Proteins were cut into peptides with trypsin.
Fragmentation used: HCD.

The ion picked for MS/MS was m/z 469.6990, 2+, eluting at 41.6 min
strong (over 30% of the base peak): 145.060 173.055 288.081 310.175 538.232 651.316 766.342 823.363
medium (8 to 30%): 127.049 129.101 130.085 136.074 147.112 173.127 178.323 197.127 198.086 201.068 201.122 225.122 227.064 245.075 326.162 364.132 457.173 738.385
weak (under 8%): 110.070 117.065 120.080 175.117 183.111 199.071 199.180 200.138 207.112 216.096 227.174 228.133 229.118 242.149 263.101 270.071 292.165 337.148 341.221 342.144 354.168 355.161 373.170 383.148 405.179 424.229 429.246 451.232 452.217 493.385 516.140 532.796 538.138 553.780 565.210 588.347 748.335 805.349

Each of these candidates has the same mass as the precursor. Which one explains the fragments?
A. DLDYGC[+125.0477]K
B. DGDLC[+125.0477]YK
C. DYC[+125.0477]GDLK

B (DGDLC[+125.0477]YK). Matched b and y fragment ions: 3 for A, 9 for B and 2 for C.

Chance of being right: 99%
Ions assigned:
| m/z | ion |
|---|---|
| 129.101 | y1-H2O |
| 130.085 | y1-NH3 |
| 136.074 | Imm-Y |
| 145.060 | a2 |
| 147.112 | y1 |
| 173.055 | b2 |
| 201.122 | int(DL-CO) |
| 229.118 | int(DL) |
| 270.071 | b3-H2O |
| 288.081 | b3 |
| 292.165 | y2-H2O |
| 310.175 | y2 |
| 326.162 | y4(2+) |
| 342.144 | int(LC[+125.0477]) |
| 457.173 | int(DLC[+125.0477]) |
| 538.232 | y3 |
| 651.316 | y4 |
| 748.335 | y5-H2O |
| 766.342 | y5 |
| 805.349 | y6-H2O |
| 823.363 | y6 |